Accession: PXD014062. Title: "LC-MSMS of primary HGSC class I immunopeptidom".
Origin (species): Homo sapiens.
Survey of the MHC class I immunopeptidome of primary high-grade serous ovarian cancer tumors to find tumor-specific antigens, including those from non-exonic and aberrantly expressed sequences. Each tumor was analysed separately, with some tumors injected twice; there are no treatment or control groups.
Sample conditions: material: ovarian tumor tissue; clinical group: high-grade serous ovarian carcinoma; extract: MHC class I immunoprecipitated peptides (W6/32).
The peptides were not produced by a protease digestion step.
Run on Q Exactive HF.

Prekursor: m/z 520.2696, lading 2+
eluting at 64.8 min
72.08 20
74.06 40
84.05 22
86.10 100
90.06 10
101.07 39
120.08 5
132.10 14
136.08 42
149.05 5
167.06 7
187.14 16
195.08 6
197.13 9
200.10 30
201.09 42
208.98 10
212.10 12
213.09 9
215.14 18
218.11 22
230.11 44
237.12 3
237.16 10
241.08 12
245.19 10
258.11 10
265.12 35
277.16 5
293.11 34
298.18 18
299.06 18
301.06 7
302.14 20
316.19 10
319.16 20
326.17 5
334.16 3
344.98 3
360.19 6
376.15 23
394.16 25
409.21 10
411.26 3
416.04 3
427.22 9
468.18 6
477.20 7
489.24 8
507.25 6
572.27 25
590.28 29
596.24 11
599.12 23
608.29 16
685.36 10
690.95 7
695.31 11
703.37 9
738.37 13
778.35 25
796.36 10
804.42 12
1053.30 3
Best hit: YETLTITQA - 99%
Modified residues: none | Monoisotopic mass: 1038.5233 Da | Mass error: +1.3 ppm | Share of listed intensity explained: 67% | Bonds covered: 7 of 8 | Neutral mass: 1038.525 Da | Order not shown by the fragments: Y1-E2
Annotated peaks:
imm L/I: 86.10
internal TQ: 230.11
imm Y: 136.08
y2-NH3: 201.09
imm T: 74.06
imm Q: 101.07
a2: 265.12
b2: 293.11
y2-H2O: 200.10
b5-H2O: 590.28
b3: 394.16
b3-H2O: 376.15
y2: 218.11
imm E-H2O: 84.05
y3-NH3: 302.14
y3: 319.16
internal TL: 215.14
internal TLT-H2O: 298.18
b5: 608.29
internal TL-CO: 187.14
b7-H2O: 804.42
internal TQ-H2O: 212.10
y1: 90.06
internal TLT: 316.19
internal TL-H2O: 197.13
b6-H2O: 703.37
b4-H2O: 489.24
b4: 507.25